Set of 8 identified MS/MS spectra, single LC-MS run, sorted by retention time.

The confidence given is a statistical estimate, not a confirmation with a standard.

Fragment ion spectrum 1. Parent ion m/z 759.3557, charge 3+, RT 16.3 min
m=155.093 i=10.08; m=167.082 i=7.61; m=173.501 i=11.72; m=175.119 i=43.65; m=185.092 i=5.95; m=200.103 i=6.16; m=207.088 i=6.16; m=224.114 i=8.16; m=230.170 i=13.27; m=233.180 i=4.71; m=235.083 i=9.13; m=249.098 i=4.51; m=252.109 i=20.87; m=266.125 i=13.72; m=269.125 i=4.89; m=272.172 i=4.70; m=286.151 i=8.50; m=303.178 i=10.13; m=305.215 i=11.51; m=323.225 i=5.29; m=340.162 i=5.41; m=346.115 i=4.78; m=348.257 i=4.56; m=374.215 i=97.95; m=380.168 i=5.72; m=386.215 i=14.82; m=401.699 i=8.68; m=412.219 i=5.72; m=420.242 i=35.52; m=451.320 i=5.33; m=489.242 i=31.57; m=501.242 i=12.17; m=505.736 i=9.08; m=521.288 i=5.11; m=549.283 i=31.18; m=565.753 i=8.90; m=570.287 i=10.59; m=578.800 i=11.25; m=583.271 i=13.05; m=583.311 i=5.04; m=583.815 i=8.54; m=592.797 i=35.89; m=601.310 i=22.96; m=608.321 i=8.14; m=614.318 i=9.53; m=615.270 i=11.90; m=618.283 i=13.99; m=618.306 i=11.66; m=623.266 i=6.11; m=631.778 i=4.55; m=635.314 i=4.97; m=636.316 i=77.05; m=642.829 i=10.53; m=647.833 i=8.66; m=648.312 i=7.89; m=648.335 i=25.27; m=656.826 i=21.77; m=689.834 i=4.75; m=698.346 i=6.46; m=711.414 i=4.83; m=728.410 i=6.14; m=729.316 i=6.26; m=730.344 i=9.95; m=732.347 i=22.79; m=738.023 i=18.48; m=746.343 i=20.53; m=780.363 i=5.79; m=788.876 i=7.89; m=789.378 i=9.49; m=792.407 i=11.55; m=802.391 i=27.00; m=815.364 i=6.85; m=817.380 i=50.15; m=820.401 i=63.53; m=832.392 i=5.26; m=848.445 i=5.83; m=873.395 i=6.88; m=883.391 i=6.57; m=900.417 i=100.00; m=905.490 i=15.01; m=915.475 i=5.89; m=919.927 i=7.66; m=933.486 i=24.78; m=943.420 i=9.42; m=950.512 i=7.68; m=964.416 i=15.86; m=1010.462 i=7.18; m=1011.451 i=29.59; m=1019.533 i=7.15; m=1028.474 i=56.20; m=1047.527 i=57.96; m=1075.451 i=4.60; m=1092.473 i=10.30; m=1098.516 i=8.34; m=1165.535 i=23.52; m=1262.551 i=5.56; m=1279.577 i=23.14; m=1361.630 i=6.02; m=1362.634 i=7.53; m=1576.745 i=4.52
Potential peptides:
* [TMTpro]-DESPSINHQM[Oxidation]AQEDAQR (very strong)
Formula: C85[13C]7H147N27[15N]2O36S | From protein: Annexin (Anxa7, F7F6D1) | Taxon: Rattus norvegicus | Residues whose order the peaks leave open: P4-S5
Assigned peaks: y1 +R 175.119; y2 +Q 303.178; y3 +A 374.215; y4 +D 489.242; y5 +E 618.283; y6 +Q 746.343; y7 +A 817.380; y8 +M[Oxidation] 964.416; y9 +Q 1092.473; y10^2 +H 615.270; b1 +[TMTpro]-D 420.242; b2 +E 549.283; b3 +S 636.316; b5 +PS 820.401; b6 +I 933.486; b7 +N 1047.527; b8^2 +H 592.797; b9^2 +Q 656.826; b10^2 +M[Oxidation] 730.344; y2-NH3 286.151; y6-NH3 729.316; y8-CH4SO 900.417; y9-CH4SO 1028.474; y9-NH3 1075.451; y10-CH4SO 1165.535; y10-CH4SO^2 583.271; y11-CH4SO 1279.577; y14-CH4SO 1576.745; b3-H2O 618.306; b5-H2O 802.391; b6-H2O 915.475; b9-NH3^2 648.312; b14-NH3^2 943.420; a2 521.288; a3 608.321; a5 792.407; a6 905.490; a7 1019.533; prec-CH4SO^3 738.023; int. SP-H2O 167.082; int. SP 185.092; int. AQ 200.103; int. NH-CO 224.114; int. NH 252.109; int. HQ 266.125; int. NHQ 380.168; int. PSIN 412.219; cleaved tag 305.215

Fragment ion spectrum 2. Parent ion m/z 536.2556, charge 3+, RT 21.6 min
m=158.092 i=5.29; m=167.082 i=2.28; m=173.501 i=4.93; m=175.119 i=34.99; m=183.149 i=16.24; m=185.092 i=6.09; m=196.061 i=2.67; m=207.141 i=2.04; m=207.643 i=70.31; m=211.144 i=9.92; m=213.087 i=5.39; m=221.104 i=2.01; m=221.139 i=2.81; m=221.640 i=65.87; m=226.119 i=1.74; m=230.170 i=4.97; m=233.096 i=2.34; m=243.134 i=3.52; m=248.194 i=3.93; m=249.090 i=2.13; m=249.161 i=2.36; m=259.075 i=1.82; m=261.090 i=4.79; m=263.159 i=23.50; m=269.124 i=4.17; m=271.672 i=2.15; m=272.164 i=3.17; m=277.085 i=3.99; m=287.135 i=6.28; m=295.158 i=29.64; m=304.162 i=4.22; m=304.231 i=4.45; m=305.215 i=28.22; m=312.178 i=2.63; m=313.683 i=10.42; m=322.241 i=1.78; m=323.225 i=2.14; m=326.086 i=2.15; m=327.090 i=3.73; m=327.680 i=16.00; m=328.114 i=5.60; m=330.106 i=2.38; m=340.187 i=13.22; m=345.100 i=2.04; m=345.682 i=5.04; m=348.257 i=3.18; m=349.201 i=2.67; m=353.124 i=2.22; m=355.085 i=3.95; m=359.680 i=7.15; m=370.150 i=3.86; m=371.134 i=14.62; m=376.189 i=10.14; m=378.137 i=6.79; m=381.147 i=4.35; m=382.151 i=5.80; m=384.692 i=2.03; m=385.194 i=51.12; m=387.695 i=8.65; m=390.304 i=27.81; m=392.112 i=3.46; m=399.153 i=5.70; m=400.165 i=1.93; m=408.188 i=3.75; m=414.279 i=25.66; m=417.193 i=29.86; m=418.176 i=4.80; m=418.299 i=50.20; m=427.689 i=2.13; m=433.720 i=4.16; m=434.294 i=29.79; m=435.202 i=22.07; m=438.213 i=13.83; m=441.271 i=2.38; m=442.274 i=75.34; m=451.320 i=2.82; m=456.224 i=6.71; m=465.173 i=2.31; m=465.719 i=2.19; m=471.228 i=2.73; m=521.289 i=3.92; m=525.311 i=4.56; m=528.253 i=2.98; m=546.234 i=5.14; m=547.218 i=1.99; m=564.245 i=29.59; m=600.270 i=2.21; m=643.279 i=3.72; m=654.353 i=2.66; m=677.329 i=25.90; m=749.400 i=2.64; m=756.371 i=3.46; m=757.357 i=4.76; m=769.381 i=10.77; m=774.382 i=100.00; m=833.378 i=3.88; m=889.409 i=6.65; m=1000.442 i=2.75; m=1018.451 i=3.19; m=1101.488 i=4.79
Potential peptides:
* [TMTpro]-HM[Oxidation]EDPLEMER (very strong)
Formula: C60[13C]7H108N16[15N]2O23S2 | From protein: Cytoglobin (Cygb, Q921A4) | Taxon: Rattus norvegicus | Residues whose order the peaks leave open: none
Assigned peaks: y1 +R 175.119; y2 +E 304.162; y3 +M 435.202; y4 +E 564.245; y5 +L 677.329; y6 +P 774.382; y6^2 387.695; y7 +D 889.409; y8 +E 1018.451; b1 +[TMTpro]-H 442.274; b1^2 221.640; b2^2 +M[Oxidation] 295.158; b3^2 +E 359.680; b4 +D 833.378; b4^2 417.193; b5^2 +P 465.719; y1-NH3 158.092; y2-NH3 287.135; y3-NH3 418.176; y4-H2O 546.234; y4-NH3 547.218; y6-H2O 756.371; y6-NH3 757.357; y8-H2O 1000.442; y9-CH4SO 1101.488; b2-CH4SO 525.311; b3-CH4SO 654.353; b4-CH4SO 769.381; b4-H2O^2 408.188; a1 414.279; int. PL-CO 183.149; int. DP-CO 185.092; int. PL 211.144; int. DP 213.087; int. EM-CO 233.096; int. LE 243.134; int. M[Oxidation]E-CO 249.090; int. M[Oxidation]E-H2O 259.075; int. EM 261.090; int. M[Oxidation]E 277.085; int. PLE 340.187; int. M[Oxidation]ED 392.112; int. PLEM 471.228; int. PLEME 600.270; cleaved tag 305.215

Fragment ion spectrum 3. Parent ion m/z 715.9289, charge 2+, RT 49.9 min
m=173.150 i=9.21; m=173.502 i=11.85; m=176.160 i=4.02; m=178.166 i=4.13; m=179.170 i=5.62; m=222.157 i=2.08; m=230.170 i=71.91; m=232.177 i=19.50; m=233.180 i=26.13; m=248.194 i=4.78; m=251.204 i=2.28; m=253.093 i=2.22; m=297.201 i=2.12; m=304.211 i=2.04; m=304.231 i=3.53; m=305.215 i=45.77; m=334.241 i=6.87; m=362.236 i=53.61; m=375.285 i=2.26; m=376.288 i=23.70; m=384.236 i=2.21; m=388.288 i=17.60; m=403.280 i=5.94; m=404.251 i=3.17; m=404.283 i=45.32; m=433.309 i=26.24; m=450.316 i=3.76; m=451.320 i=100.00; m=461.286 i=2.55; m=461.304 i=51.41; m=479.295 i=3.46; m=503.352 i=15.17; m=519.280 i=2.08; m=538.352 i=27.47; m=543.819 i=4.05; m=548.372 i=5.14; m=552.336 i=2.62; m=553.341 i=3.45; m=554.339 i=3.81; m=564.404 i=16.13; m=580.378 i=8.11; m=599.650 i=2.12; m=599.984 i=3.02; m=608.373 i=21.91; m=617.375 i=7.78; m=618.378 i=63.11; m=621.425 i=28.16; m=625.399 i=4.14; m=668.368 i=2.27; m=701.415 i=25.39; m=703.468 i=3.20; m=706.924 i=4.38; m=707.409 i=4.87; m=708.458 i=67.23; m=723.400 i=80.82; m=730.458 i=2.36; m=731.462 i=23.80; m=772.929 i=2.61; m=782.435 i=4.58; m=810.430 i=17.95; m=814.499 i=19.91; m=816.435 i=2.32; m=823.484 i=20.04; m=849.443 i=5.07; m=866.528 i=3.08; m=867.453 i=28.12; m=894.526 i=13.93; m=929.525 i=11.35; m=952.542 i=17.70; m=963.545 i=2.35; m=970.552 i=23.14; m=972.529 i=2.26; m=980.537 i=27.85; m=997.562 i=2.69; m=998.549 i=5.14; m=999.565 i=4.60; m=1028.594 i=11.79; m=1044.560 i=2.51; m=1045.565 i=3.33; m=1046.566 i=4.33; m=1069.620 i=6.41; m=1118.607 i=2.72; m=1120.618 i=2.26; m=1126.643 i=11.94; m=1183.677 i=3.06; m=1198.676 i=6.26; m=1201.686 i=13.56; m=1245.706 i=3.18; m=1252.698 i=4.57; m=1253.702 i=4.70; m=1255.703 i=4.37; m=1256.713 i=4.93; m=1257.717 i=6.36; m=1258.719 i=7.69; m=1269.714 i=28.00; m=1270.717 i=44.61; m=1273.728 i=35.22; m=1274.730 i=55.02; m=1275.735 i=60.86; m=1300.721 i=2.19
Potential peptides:
* [TMTpro]-GVFDSGLK[TMTpro] (very strong)
Formula: C53[13C]14H109N11[15N]4O18 | From protein: Succinate--CoA ligase [GDP-forming] subunit beta, mitochondrial (Suclg2, A0A8I6AHY6) | Taxon: Rattus norvegicus | Residues whose order the peaks leave open: none
Assigned peaks: y1 +K[TMTpro] 451.320; y2 +L 564.404; y3 +G 621.425; y4 +S 708.458; y5 +D 823.484; y6 +F 970.552; y7 +V 1069.620; b1 +[TMTpro]-G 362.236; b2 +V 461.304; b3 +F 608.373; b4 +D 723.400; b5 +S 810.430; b6 +G 867.453; b7 +L 980.537; y6-H2O 952.542; b6-H2O 849.443; a1 334.241; a2 433.309; a3 580.378; a5 782.435; prec-H2O^2 706.924; prec-NH3^2 707.409; cleaved tag 305.215

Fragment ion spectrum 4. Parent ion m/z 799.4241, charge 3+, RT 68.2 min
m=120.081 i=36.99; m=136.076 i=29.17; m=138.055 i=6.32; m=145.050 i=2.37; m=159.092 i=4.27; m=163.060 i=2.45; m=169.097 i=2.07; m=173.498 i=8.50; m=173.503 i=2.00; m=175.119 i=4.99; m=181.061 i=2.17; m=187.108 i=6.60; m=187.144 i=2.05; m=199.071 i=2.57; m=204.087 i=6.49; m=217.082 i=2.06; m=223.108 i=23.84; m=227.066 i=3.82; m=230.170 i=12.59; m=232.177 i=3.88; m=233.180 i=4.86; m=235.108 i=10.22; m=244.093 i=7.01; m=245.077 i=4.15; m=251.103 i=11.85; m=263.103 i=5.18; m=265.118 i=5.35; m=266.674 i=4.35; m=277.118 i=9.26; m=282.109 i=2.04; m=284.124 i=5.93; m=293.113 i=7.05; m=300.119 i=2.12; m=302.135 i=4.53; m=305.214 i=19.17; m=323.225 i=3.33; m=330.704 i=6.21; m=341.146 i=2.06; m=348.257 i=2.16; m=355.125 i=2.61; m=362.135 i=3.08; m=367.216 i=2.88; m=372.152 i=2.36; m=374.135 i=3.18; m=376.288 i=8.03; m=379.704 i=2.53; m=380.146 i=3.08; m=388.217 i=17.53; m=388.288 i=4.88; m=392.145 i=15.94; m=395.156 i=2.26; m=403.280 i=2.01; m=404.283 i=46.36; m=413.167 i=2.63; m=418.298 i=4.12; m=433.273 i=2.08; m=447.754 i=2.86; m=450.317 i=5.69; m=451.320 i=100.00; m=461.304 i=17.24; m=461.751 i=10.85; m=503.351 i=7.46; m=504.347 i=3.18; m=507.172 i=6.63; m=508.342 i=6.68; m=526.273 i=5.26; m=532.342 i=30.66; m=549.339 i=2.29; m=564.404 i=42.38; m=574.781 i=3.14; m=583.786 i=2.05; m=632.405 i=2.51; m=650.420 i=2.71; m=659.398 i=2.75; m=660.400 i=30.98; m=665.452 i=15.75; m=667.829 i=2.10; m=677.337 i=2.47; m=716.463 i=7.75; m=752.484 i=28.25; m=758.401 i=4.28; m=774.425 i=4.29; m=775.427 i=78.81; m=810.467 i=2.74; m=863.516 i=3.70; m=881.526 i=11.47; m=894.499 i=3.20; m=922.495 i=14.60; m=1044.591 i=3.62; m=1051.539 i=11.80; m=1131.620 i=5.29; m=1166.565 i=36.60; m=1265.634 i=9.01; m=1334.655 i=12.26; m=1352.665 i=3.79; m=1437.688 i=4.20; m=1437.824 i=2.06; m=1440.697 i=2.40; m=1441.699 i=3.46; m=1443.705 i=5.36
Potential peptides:
* [TMTpro]-VGAQDFEDVSYESTLK[TMTpro] (very strong)
Formula: C94[13C]14H168N20[15N]4O36 | From protein: Thimet oligopeptidase (Thop1, P24155) | Taxon: Rattus norvegicus | Residues whose order the peaks leave open: none
Assigned peaks: y1 +K[TMTpro] 451.320; y2 +L 564.404; y3 +T 665.452; y4 +S 752.484; y5 +E 881.526; y6 +Y 1044.591; y7 +S 1131.620; b1 +[TMTpro]-V 404.283; b2 +G 461.304; b3 +A 532.342; b4 +Q 660.400; b5 +D 775.427; b6 +F 922.495; b7 +E 1051.539; b8 +D 1166.565; b9 +V 1265.634; b10 +S 1352.665; y5-H2O 863.516; b5-NH3 758.401; b10-H2O 1334.655; a1 376.288; a3 504.347; a4 632.405; a6 894.499; int. VS-H2O 169.097; int. VS 187.108; int. ES-H2O 199.071; int. ES 217.082; int. SY-CO 223.108; int. ED-H2O 227.066; int. DF-CO 235.108; int. QD 244.093; int. ED 245.077; int. SY 251.103; int. DF 263.103; int. YE-CO 265.118; int. FE 277.118; int. DVS-H2O 284.124; int. YE 293.113; int. DVS 302.135; int. SYE-H2O 362.135; int. GAQD 372.152; int. DFE-H2O 374.135; int. SYE 380.146; int. DFE 392.145; int. DFED 507.172; imm(F) 120.081; imm(Y) 136.076; cleaved tag 305.214

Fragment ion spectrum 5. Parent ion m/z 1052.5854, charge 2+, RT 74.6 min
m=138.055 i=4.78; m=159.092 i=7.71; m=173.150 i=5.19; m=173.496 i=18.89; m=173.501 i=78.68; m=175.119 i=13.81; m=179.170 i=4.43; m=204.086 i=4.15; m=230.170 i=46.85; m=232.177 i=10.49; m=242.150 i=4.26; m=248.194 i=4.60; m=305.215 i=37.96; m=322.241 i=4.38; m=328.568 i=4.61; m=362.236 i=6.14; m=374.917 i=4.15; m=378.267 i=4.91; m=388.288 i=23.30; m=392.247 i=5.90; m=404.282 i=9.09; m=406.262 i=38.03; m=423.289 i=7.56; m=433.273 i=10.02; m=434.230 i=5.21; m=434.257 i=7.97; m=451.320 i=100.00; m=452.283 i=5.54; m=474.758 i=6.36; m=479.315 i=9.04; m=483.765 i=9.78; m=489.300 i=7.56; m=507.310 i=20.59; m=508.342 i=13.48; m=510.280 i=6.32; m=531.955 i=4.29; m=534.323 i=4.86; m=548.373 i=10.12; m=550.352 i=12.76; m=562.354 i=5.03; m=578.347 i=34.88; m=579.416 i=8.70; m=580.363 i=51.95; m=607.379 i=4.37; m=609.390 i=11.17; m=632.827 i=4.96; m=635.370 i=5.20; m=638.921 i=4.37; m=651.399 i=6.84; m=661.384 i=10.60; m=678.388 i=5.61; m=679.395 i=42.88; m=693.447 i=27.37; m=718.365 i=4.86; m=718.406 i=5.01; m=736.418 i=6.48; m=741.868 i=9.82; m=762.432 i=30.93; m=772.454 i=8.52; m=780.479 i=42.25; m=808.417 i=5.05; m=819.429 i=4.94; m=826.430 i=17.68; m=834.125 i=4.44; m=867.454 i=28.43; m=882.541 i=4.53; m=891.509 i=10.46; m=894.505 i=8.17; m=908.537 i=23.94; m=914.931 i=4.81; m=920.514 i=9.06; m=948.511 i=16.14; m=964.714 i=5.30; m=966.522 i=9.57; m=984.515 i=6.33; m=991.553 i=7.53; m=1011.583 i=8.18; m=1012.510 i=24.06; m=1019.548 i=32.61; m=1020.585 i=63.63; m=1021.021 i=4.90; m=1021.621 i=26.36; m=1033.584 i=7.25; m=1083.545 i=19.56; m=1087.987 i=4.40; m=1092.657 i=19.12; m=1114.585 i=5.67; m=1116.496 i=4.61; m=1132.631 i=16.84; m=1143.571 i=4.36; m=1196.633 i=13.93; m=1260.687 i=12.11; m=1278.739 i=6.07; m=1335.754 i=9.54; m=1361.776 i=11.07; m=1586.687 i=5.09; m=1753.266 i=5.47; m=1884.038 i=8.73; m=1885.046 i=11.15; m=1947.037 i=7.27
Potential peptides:
* [TMTpro]-TTATM[Oxidation]WALQSIEK[TMTpro] (very strong)
Formula: C81[13C]14H156N18[15N]4O28S | Residues whose order the peaks leave open: none
Assigned peaks: y1 +K[TMTpro] 451.320; y2 +E 580.363; y3 +I 693.447; y4 +S 780.479; y5 +Q 908.537; y6 +L 1021.621; y7 +A 1092.657; y8 +W 1278.739; b1 +[TMTpro]-T 406.262; b2 +T 507.310; b3 +A 578.347; b4 +T 679.395; b5 +M[Oxidation] 826.430; b6 +W 1012.510; b7 +A 1083.545; b8 +L 1196.633; y2-H2O 562.354; y5-NH3 891.509; y9-CH4SO 1361.776; b2-H2O 489.300; b4-H2O 661.384; b5-CH4SO 762.432; b5-H2O 808.417; b6-CH4SO 948.511; b7-CH4SO 1019.548; b8-CH4SO 1132.631; b9-CH4SO 1260.687; a1 378.267; a2 479.315; a3 550.352; a4 651.399; a6 984.515; prec-CH4SO^2 1020.585; int. LQ 242.150; imm(W) 159.092; cleaved tag 305.215

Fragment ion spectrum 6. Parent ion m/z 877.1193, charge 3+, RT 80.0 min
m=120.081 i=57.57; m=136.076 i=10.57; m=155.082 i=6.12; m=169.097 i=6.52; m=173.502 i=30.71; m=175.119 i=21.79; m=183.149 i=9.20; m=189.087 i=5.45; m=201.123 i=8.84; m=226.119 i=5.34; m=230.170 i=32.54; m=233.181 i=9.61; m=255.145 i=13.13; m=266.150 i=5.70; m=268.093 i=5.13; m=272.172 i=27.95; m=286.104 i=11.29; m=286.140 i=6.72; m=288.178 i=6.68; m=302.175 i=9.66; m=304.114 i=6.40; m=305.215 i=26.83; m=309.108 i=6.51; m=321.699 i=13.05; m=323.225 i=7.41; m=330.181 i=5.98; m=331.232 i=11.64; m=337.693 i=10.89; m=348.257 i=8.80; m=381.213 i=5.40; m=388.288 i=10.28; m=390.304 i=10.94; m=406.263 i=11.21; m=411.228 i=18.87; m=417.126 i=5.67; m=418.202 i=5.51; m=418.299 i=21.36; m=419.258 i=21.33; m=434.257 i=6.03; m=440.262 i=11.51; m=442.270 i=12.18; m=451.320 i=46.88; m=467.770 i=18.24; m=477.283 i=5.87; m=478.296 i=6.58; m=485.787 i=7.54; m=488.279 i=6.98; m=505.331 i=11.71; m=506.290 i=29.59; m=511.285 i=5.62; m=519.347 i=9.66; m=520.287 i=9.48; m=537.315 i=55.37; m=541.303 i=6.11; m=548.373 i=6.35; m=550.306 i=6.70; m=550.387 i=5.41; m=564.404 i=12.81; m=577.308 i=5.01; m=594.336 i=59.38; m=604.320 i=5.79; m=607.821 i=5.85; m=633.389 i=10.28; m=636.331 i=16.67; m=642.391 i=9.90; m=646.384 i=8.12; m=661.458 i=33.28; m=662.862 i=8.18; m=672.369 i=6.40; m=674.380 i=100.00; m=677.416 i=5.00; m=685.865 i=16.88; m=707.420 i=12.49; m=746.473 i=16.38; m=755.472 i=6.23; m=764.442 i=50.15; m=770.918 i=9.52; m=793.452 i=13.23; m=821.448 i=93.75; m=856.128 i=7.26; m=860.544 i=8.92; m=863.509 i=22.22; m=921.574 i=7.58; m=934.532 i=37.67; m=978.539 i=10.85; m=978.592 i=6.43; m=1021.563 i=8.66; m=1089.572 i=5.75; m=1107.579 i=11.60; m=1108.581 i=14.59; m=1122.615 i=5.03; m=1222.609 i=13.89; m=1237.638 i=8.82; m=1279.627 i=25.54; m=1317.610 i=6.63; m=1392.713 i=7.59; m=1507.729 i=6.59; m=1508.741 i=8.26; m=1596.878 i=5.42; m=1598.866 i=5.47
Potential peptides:
* [TMTpro]-NSPAFLSTDLGDEDVGLGPPAPR (very strong)
Formula: C109[13C]7H182N28[15N]2O39 | Residues whose order the peaks leave open: P3-A4, P20-A21
Assigned peaks: y1 +R 175.119; y2 +P 272.172; y4 +PA 440.262; y5 +P 537.315; y6 +G 594.336; y7 +L 707.420; y8 +G 764.442; y9 +V 863.509; y10 +D 978.539; y11 +E 1107.579; y12 +D 1222.609; y13 +G 1279.627; y14 +L 1392.713; y15 +D 1507.729; b1 +[TMTpro]-N 419.258; b2 +S 506.290; b4 +PA 674.380; b5 +F 821.448; b6 +L 934.532; b7 +S 1021.563; b8 +T 1122.615; b9 +D 1237.638; y2-NH3 255.145; y5-NH3 520.287; y6-NH3 577.308; y11-H2O 1089.572; b2-H2O 488.279; a2 478.296; a4 646.384; a5 793.452; int. GP 155.082; int. PA 169.097; int. ST 189.087; int. LS 201.123; int. PPA 266.150; int. STD-H2O 286.104; int. DLG 286.140; int. STD 304.114; int. GDED 417.126; imm(F) 120.081; cleaved tag 305.215; y11 13C 1108.581; y15 13C 1508.741

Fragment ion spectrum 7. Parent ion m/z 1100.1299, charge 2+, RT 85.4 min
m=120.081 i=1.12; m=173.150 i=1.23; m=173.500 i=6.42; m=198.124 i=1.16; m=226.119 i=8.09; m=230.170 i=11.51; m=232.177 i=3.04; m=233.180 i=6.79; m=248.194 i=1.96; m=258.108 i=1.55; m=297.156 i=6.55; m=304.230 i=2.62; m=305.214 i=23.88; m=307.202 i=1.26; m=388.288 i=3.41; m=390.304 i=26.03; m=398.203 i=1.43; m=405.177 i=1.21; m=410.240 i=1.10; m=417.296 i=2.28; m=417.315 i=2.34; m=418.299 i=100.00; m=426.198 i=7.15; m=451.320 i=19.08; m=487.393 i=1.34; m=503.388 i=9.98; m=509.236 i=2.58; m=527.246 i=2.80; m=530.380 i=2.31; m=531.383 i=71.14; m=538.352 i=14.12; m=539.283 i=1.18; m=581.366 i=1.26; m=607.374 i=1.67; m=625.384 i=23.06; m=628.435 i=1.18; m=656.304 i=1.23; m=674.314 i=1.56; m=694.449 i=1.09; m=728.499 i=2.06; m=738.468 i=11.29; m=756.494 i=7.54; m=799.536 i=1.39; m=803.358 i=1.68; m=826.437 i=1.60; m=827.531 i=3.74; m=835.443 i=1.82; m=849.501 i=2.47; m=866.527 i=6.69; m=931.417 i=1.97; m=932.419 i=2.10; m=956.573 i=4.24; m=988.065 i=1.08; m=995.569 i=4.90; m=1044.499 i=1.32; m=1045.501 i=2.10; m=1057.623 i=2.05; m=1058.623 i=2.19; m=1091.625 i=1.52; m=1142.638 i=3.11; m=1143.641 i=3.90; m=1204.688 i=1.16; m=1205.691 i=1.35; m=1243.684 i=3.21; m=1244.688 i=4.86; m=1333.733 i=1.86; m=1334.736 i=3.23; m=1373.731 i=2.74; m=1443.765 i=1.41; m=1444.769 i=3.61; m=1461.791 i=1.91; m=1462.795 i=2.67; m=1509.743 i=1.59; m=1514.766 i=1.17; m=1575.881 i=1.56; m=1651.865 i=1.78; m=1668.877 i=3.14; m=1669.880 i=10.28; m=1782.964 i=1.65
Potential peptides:
* [TMTpro]-LLPQAETFEQLSSK[TMTpro] (very strong)
Formula: C87[13C]14H165N19[15N]4O30 | From protein: Microtubule-actin cross-linking factor 1 (Macf1, D3ZHV2) | Taxon: Rattus norvegicus | Residues whose order the peaks leave open: none
Assigned peaks: y1 +K[TMTpro] 451.320; y2 +S 538.352; y3 +S 625.384; y4 +L 738.468; y5 +Q 866.527; y6 +E 995.569; y7 +F 1142.638; y8 +T 1243.684; y10 +AE 1443.765; y12 +PQ 1668.877; b1 +[TMTpro]-L 418.299; b2 +L 531.383; b3 +P 628.435; b4 +Q 756.494; b5 +A 827.531; b6 +E 956.573; b7 +T 1057.623; b8 +F 1204.688; b9 +E 1333.733; b10 +Q 1461.791; y3-H2O 607.374; y5-NH3 849.501; b10-NH3 1444.769; a1 390.304; a2 503.388; a4 728.499; a5 799.536; prec-NH3^2 1091.625; int. PQ-CO 198.124; int. PQ 226.119; int. EQ 258.108; int. PQA 297.156; int. FEQ 405.177; int. LPQA 410.240; int. PQAE 426.198; int. PQAET 527.246; int. PQAETF 674.314; imm(F) 120.081; cleaved tag 305.214; b7 13C 1058.623; y7 13C 1143.641; b8 13C 1205.691; y8 13C 1244.688; b10 13C 1462.795

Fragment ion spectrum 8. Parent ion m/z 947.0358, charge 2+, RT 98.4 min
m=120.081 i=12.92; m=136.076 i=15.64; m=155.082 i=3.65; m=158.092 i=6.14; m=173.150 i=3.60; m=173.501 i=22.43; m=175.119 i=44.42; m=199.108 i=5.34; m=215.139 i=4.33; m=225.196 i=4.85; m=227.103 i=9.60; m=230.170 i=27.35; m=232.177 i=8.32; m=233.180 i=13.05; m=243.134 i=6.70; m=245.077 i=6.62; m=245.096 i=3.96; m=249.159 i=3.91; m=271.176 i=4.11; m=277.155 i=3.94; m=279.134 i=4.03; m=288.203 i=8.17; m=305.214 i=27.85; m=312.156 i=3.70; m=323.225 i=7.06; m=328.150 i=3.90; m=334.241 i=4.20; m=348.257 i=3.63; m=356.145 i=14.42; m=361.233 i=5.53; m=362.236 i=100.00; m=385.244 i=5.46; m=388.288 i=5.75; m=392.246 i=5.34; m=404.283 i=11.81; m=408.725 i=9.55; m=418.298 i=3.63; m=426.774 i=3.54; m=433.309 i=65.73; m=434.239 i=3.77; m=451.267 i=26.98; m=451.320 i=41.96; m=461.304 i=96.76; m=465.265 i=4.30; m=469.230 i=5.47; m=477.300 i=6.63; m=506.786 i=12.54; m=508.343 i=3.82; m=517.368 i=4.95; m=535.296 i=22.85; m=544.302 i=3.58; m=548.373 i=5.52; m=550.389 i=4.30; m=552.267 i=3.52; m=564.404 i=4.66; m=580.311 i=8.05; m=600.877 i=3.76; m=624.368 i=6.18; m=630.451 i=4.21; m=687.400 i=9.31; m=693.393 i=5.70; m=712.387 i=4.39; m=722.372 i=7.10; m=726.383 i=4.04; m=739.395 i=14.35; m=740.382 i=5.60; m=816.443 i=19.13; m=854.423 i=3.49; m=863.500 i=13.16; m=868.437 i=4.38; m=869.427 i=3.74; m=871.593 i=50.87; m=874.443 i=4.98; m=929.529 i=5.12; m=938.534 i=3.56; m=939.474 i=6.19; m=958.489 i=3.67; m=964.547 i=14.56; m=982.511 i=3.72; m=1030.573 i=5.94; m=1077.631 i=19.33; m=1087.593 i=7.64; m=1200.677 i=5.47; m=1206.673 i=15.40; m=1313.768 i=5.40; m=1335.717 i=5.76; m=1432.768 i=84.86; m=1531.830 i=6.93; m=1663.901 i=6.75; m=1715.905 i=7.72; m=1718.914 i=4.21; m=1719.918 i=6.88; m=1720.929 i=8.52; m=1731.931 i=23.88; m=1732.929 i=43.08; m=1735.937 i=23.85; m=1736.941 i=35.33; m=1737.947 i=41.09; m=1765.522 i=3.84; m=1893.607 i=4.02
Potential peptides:
* [TMTpro]-GVPEELTGLLEYLR (very strong)
Formula: C80[13C]7H142N18[15N]2O26 | From protein: Transient receptor potential cation channel subfamily V member 2 (Trpv2, Q9WUD2) | Taxon: Rattus norvegicus | Residues whose order the peaks leave open: none
Assigned peaks: y1 +R 175.119; y2 +L 288.203; y3 +Y 451.267; y4 +E 580.311; y5 +L 693.393; y7 +GL 863.500; y8 +T 964.547; y9 +L 1077.631; y10 +E 1206.673; y11 +E 1335.717; y12 +P 1432.768; y13 +V 1531.830; b1 +[TMTpro]-G 362.236; b2 +V 461.304; b4 +PE 687.400; b5 +E 816.443; b6 +L 929.529; b7 +T 1030.573; b8 +G 1087.593; b9 +L 1200.677; b10 +L 1313.768; y1-NH3 158.092; y2-NH3 271.176; y3-NH3 434.239; a1 334.241; a2 433.309; int. PE-CO 199.108; int. LT 215.139; int. PE 227.103; int. EL 243.134; int. YL-CO 249.159; int. YL 277.155; int. PEE 356.145; int. LTGL 385.244; int. PEEL 469.230; imm(Y) 136.076; cleaved tag 305.214

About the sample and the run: Sample: Rattus norvegicus. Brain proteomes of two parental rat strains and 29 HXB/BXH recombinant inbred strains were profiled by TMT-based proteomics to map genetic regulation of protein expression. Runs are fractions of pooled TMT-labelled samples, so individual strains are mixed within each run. Conditions of this sample: material: whole brain. Cleavage enzyme: trypsin. For these measurements the instrument was Orbitrap Fusion and fragmentation was done by HCD.